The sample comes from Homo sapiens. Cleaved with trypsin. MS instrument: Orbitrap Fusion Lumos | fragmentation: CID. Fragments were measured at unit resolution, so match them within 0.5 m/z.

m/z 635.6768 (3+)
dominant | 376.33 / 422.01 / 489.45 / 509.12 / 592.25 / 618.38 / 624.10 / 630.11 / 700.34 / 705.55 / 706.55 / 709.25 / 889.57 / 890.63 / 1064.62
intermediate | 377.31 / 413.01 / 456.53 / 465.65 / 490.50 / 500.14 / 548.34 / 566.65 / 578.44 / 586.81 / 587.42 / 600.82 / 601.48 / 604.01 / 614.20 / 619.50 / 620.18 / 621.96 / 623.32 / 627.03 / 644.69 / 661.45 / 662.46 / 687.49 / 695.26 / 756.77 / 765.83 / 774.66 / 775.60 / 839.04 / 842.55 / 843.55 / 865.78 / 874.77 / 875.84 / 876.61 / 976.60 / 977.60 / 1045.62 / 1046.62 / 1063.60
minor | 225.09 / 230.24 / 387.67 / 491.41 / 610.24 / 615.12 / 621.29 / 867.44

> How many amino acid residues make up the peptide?
Length: 13 residues.

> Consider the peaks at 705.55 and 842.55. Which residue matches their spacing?
With a residue mass of 137.06, histidine (H) matches the gap of 137.00.

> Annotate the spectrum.
y(1) at 376.33 | y(2) at 489.45 | y(3) at 618.38 | y(4) at 705.55 | y(5) at 842.55 | y(5)++ at 422.01 | y(7)++ at 509.12 | y(8)++ at 566.65 | b(3) at 548.34 | b(4) at 661.45 | b(5) at 774.66 | b(6) at 889.57 | b(7) at 976.60 | b(8) at 1063.60 | b(9)++ at 600.82 | b(10)++ at 644.69 | b(11)++ at 709.25 | b(12)++ at 765.83 | y(4)-H2O at 687.49 | b(8)-H2O at 1045.62 | precursor-H2O+++ at 630.11 | y(1) M+1 at 377.31 | y(2) M+1 at 490.50 | y(3) M+1 at 619.50 | b(4) M+1 at 662.46

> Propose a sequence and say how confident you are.
[TMT6plex]-SC[Carbamidomethyl]ALLDSSHSELK[TMT6plex] (prob. 99%)